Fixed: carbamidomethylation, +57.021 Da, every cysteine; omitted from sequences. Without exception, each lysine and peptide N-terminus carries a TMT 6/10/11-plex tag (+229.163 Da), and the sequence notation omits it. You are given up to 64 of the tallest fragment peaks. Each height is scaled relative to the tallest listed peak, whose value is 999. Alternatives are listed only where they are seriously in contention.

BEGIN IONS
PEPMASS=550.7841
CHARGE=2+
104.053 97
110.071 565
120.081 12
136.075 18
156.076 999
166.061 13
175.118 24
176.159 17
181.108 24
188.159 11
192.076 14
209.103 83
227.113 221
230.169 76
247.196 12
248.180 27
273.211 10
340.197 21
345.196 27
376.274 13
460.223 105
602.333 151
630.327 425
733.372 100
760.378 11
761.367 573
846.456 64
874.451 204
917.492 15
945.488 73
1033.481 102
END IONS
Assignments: [(156.076, "y1"), (227.113, "y2"), (340.197, "y3"), (345.196, "b1"), (460.223, "b2"), (630.327, "b4"), (761.367, "b5"), (874.451, "b6"), (945.488, "b7"), (209.103, "y2-H2O"), (602.333, "a4"), (733.372, "a5"), (846.456, "a6"), (917.492, "a7"), (104.053, "imm(M)"), (110.071, "imm(H)"), (230.169, "tag ion")]
Top candidate: DDGLMLAH
P(correct): 99%
Lower-ranked matches: none close
Modifications: only the fixed ones
Formula: C44[13C]4H78N11[15N]O15S
Calculated monoisotopic mass: 1099.5535 Da
Mass error: +0.1 ppm
Cleavages seen: 6 of 7
Specificity: one end was not made by the enzyme
Residues the ladder does not order: G3-L4

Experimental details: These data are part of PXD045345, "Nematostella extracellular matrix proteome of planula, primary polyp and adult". The specimen is from Nematostella vectensis. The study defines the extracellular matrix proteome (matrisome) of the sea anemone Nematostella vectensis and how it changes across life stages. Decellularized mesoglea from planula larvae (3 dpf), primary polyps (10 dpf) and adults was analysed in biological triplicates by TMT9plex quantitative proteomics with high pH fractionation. Recorded for this sample: material: decellularized mesoglea (extracellular matrix). The proteins had been digested by trypsin. The instrument in this experiment was Q Exactive.